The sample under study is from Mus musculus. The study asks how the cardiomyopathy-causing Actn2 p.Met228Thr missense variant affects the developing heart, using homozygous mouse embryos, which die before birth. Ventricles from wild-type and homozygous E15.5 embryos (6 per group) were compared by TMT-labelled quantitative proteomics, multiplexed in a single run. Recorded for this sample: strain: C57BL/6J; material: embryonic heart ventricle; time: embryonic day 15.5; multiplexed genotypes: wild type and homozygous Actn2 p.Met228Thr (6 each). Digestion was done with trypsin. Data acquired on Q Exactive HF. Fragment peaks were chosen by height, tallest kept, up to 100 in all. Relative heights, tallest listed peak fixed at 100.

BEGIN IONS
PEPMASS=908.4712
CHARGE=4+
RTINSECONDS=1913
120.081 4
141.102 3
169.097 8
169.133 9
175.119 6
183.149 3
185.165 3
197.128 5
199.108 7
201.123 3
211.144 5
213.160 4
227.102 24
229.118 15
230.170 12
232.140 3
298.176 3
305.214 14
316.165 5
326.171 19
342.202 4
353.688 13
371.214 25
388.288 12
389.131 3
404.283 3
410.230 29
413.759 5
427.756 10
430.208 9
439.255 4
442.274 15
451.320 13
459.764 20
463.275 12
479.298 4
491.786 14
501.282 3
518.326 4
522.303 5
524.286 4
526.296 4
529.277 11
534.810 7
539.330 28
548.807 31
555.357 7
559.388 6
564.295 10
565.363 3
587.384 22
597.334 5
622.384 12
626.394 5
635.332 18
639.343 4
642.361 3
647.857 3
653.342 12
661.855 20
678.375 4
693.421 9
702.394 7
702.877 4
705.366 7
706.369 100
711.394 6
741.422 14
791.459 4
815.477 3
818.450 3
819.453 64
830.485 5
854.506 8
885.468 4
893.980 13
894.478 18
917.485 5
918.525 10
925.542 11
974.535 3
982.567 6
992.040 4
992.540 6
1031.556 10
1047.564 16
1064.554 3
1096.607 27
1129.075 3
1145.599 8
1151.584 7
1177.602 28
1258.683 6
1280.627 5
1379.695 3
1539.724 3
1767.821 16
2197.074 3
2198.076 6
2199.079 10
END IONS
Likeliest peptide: [TMTpro]-SGDAAIVEMVPGK[TMTpro]PMC[Carbamidomethyl]VESFSQYPPLGR
Match confidence: secure
Formula: C148[13C]14H258N36[15N]4O47S3
Theoretical neutral mass: 3629.8541 Da
Precursor mass error: +0.4 ppm
Backbone bonds with an ion: 20 of 27
Source protein: Elongation factor 1-alpha 2 (Eef1a2, P62631)
Species: Mus musculus
Observed mass: 3629.856 Da
Residues whose order the peaks leave open: S1-D3, M9-V10, G12-K13, P14-M15, S21-Q22, P25-L26
Peak annotations: [(120.081, "immonium F"), (175.119, "y1"), (232.140, "y2"), (305.214, "cleaved tag"), (342.202, "internal IVE"), (389.131, "internal PMC[Carbamidomethyl]"), (442.274, "y4"), (522.303, "y5-NH3"), (539.330, "y5"), (564.295, "b3"), (587.384, "internal PGK[TMTpro]"), (635.332, "b4"), (678.375, "a5"), (702.394, "y6"), (706.369, "b5"), (791.459, "a6"), (815.477, "internal PGK[TMTpro]PM"), (819.453, "b6"), (917.485, "y8"), (918.525, "b7"), (1047.564, "b8"), (1064.554, "y9"), (1129.075, "y17²⁺"), (1151.584, "y10"), (1177.602, "y18²⁺"), (1280.627, "y11"), (1379.695, "y12"), (1539.724, "y13"), (1767.821, "y15")]
Probable co-eluting peptide: [TMTpro]-HIADLAGNPEVILPVPAFNVINGGSHAGNK[TMTpro], 4+, precursor 908.26. Ions: y1 451.320, b2 555.357, y2 565.363, y3 622.384, b3 626.394, y4 693.421, b4 741.422, y5 830.485, b5 854.506, b6 925.542, y7 974.535, b7 982.567, y8 1031.556, b8 1096.607, y9 1145.599, y10 1258.683